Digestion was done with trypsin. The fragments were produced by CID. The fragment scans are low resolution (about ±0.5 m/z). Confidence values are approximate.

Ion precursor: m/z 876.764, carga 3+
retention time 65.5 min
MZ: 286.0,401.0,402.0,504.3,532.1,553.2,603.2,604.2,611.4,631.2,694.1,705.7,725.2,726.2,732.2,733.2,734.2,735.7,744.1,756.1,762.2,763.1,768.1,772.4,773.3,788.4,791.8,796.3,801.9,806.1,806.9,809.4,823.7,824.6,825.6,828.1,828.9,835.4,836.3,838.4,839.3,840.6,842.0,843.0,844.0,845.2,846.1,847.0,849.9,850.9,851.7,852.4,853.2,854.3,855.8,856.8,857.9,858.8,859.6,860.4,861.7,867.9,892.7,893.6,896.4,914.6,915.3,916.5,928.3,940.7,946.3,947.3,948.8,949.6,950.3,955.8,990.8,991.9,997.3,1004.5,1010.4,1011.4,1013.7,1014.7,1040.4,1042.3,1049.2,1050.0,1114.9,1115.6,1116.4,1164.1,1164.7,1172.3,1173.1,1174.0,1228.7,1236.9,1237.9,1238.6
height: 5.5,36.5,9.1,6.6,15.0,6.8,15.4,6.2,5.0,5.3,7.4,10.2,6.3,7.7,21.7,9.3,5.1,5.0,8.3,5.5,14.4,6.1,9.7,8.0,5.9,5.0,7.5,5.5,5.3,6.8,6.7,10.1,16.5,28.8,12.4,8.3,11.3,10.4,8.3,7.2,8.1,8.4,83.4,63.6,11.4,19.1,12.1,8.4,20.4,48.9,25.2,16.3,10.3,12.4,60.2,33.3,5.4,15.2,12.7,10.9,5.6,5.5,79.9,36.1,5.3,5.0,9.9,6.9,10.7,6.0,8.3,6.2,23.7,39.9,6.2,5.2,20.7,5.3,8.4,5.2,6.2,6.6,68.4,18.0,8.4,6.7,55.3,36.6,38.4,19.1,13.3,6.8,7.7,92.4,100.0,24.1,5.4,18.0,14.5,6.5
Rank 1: (cam)-VEDMAELTC(cam)LNEASVLHNLKER
Confidence: strong, 85%
Also possible: none
Modifications: carbamidomethylation on the N-terminus and carbamidomethylation on C9 | Intensity explained: 38% | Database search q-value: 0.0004 | Stretches of unproven order: N11-L16, H17-R22
Interpreted peaks:
m/z 401.0: b3+
m/z 402.0: b3+ isotope
m/z 532.1: b4+
m/z 603.2: b5+
m/z 604.2: b5+ isotope
m/z 705.7: y12++
m/z 732.2: b6+
m/z 733.2: b6+ isotope
m/z 762.2: y13++
m/z 796.3: y6+
m/z 842.0: y14++
m/z 845.2: b7+
m/z 846.1: b7+ isotope
m/z 892.7: y15++
m/z 928.3: b8-H2O+
m/z 946.3: b8+
m/z 947.3: b8+ isotope
m/z 948.8: y16++
m/z 1013.7: y17++
m/z 1049.2: y18++
m/z 1114.9: y19++
m/z 1172.3: y20++
m/z 1236.9: y21++